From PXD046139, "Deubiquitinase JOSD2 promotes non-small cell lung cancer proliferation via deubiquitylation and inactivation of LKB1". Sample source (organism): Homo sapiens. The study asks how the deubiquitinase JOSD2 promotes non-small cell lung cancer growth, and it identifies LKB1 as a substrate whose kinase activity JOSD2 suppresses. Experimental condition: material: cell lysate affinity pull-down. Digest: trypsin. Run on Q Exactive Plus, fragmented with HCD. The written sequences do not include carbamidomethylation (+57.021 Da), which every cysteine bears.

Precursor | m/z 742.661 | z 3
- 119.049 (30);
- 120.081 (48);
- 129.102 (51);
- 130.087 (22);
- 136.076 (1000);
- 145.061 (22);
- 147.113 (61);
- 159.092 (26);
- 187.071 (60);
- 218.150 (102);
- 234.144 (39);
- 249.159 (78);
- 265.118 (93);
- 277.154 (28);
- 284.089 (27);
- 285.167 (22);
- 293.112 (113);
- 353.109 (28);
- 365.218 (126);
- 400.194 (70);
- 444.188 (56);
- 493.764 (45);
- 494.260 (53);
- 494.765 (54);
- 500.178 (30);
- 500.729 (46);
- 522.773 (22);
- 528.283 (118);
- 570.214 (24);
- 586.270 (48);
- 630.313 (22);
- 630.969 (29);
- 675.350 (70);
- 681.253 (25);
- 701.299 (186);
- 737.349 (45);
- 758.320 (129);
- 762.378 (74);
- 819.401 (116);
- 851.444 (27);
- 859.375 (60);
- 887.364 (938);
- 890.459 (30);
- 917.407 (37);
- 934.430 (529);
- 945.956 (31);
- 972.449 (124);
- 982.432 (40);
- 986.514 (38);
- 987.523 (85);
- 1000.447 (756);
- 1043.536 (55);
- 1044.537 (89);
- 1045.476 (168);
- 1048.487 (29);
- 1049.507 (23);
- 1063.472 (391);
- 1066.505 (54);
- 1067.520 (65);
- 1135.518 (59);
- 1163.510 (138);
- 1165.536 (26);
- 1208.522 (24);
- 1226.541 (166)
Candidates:
1. RQDWDGELYEN(deam)GSFYFAK (prob. 99%)
Calculated mass: 2224.9702 Da | Matched intensity: 83% | Bond coverage: 16 of 17 | Source protein: N-acylneuraminate cytidylyltransferase (CMAS, Q8NFW8) | Precursor neutral mass: 2224.961 Da
Fragment matches: 136.076 = imm. Y | 887.364 = b7 | 1000.447 = b8 | 934.430 = y8 | 1063.472 = y9 | 701.299 = b5 | 1226.541 = y10 | 1163.510 = b9 | 758.320 = b6 | 365.218 = y3 | 972.449 = a8 | 528.283 = y4 | 819.401 = y7 | 293.112 = int. YE | 218.150 = y2 | 265.118 = int. YE-CO | 249.159 = int. LY-CO | 762.378 = y6 | 400.194 = b3 | 675.350 = y5 | 147.113 = y1 | 187.071 = int. GE | 1135.518 = a9 | 444.188 = b7(2+) | 129.102 = y1-H2O | 586.270 = b4 | 120.081 = imm. F | 500.729 = b8(2+) | 982.432 = b8-H2O | 917.407 = y8-NH3 | 277.154 = int. LY | 159.092 = imm. W | 1208.522 = y10-H2O | 285.167 = b2 | 145.061 = int. GS | 130.087 = y1-NH3